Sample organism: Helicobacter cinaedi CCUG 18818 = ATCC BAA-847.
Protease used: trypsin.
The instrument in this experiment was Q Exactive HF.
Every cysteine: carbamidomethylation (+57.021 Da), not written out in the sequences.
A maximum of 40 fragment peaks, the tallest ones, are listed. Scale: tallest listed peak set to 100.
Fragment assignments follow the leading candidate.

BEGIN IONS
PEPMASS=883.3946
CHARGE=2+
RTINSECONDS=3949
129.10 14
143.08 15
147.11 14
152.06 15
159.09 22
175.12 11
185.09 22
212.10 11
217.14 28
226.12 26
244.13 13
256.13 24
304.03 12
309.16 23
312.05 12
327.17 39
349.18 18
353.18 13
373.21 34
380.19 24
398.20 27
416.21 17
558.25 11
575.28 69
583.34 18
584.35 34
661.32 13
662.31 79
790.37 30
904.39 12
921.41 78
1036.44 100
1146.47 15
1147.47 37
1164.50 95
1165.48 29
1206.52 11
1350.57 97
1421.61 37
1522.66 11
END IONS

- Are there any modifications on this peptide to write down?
  None.

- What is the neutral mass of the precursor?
  1764.775 Da, obtained as 2 × (m/z − 1.00728).

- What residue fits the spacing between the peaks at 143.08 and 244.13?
  Difference 101.05, in line with threonine (T) (residue mass 101.05).

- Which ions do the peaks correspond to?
  143.08 = b(2) | 159.09 = immonium W | 175.12 = y(1) | 185.09 = internal SP | 226.12 = b(3)-H2O | 244.13 = b(3) | 327.17 = b(4)-H2O | 349.18 = y(3) | 398.20 = b(5)-H2O | 416.21 = b(5) | 558.25 = y(5)-NH3 | 575.28 = y(5) | 662.31 = y(6) | 790.37 = y(7) | 904.39 = y(8)-NH3 | 921.41 = y(8) | 1036.44 = y(9) | 1147.47 = y(10)-NH3 | 1164.50 = y(10) | 1350.57 = y(11) | 1421.61 = y(12) | 1522.66 = y(13)

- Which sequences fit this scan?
  AATTAWQDMQSPESSR (secure, 99%)

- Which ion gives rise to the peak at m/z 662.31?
  The m/z 662.31 peak is y(6), meaning the last 6 residues (SPESSR), charge 1+.

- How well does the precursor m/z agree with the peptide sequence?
  The expected m/z is 883.3941, making the error +0.5 ppm.